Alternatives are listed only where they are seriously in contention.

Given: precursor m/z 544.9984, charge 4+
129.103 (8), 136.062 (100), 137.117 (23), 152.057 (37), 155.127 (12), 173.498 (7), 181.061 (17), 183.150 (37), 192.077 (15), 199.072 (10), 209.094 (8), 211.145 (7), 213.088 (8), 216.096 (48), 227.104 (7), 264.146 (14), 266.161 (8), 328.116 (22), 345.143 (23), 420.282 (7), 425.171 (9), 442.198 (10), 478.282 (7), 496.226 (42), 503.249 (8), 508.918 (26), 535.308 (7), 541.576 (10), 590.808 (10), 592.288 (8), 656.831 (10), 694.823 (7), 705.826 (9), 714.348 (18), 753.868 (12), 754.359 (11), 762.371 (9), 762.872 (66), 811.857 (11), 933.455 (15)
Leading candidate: SQEPIPDDQK[Label:13C(6)15N(2)]VS[Phospho]DDDK[Label:13C(6)15N(2)]EK[Label:13C(6)15N(2)]
Probability correct: 99%
Next best: n/a
Modifications: a heavy SILAC label on K10, phosphorylation on S12, a heavy SILAC label on K16 and a heavy SILAC label on K18; Elemental formula: C67[13C]18H138N17[15N]6O40P; Theoretical neutral mass: 2175.9635 Da; Precursor error: +0.5 ppm; Intensity explained: 54%; Protein match: Protein LYRIC (MTDH, Q86UE4); Order not fixed by the main ion series: S1-Q2, P6-D7, D8-D14, K16-E17
Labelled peaks: y1-H2O = 137.12, y1 = 155.13, internal PI-CO = 183.15, b2-NH3 = 199.07, internal EP-H2O = 209.09, internal PI = 211.15, internal PD = 213.09, b2 = 216.10, internal EP = 227.10, y2-H2O = 266.16, b3-NH3 = 328.12, b3 = 345.14, y3 = 420.28, b4-NH3 = 425.17, b4 = 442.20, y4 = 535.31, y13^3+ = 541.58, internal PDDQK[Label:13C(6)15N(2)] = 592.29, y11-H3PO4^2+ = 656.83, y11^2+ = 705.83, y12-H3PO4^2+ = 714.35, y13-H3PO4^2+ = 762.87, y13^2+ = 811.86, y8-H3PO4 = 933.46

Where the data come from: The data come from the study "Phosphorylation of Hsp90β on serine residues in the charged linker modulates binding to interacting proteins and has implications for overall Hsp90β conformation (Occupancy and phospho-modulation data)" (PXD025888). Species: Homo sapiens. Acquisition was done on Orbitrap Fusion.